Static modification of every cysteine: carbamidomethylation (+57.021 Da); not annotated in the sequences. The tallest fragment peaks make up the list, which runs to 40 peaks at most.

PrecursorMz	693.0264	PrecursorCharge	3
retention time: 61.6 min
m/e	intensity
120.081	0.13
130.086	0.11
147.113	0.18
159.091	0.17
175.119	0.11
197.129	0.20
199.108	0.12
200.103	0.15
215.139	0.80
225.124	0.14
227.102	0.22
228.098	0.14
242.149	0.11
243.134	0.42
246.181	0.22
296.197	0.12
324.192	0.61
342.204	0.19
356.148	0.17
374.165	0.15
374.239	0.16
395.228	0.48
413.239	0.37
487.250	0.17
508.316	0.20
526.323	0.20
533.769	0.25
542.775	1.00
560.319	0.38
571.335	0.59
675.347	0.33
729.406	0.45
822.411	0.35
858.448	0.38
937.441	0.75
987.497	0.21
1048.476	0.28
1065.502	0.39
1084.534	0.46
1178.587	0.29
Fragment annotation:
147.11: y1
246.18: y2
374.24: y3
560.32: y4
675.35: y5
822.41: y6
937.44: y7
1065.50: y8
1178.59: y9
243.13: b2
342.20: b3
413.24: b4
526.32: b5
130.09: y1-NH3
1048.48: y8-NH3
225.12: b2-H2O
324.19: b3-H2O
395.23: b4-H2O
508.32: b5-H2O
215.14: a2
200.10: internal AQ
242.15: internal QL
374.17: internal SSAQ
120.08: imm(F)
159.09: imm(W)
Candidate: EIVAISSAQLQDFDWQVK
Conf.: confident
PTMs: none; Molecular formula: C94H145N23O30; Precursor error: +2.2 ppm; Backbone bonds with an ion: 13 of 17; Source protein: COMM domain-containing protein 8 (COMMD8, Q9NX08); Location: 108-125; Precursor neutral mass: 2076.057 Da; Residues the ladder does not order: E1-I2, S6-Q9

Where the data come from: This one is from Homo sapiens. Proteolytic enzyme: trypsin. The fragmentation method was HCD.